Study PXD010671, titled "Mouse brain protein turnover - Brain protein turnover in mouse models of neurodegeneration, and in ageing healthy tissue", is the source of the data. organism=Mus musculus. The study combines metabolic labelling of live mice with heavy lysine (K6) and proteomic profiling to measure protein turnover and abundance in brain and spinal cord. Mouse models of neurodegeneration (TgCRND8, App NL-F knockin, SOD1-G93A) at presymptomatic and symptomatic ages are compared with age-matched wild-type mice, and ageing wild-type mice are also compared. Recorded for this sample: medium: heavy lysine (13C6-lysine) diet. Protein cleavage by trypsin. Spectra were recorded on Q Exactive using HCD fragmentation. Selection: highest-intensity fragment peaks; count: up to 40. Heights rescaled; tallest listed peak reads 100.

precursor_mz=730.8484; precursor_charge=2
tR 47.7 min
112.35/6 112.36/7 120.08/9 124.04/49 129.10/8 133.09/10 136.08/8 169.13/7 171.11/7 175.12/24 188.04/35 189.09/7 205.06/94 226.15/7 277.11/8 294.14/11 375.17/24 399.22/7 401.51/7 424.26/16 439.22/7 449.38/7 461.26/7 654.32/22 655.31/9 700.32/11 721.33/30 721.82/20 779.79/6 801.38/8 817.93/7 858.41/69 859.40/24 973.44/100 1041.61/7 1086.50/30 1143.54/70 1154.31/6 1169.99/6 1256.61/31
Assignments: 175.12 is y1 +R, 439.22 is y3 +YT, 654.32 is y5 +TN, 801.38 is y6 +F, 858.41 is y7 +G, 973.44 is y8 +D, 1086.50 is y9 +I, 1143.54 is y10 +G, 1256.61 is y11 +L, 205.06 is b2 +GM[Oxidation], 375.17 is b4 +LG, 171.11 is internal LG, 399.22 is internal LGID, 120.08 is immonium F, 136.08 is immonium Y
Putative IDs:
* GM[Oxidation]LGIDGFTNYTR, probability 0.99
Modified residues: oxidation on M2
Chemical formula: C63H97N17O21S
Mass error: +3.9 ppm
Backbone bonds with an ion: 9 of 12
From protein: 1-phosphatidylinositol 4,5-bisphosphate phosphodiesterase eta-2 (Plch2, A2AP18)
Protein positions: 372-384
Species: Mus musculus
Neutral mass: 1459.682 Da
Residues the ladder does not order: G1-M2, T9-N10, Y11-T12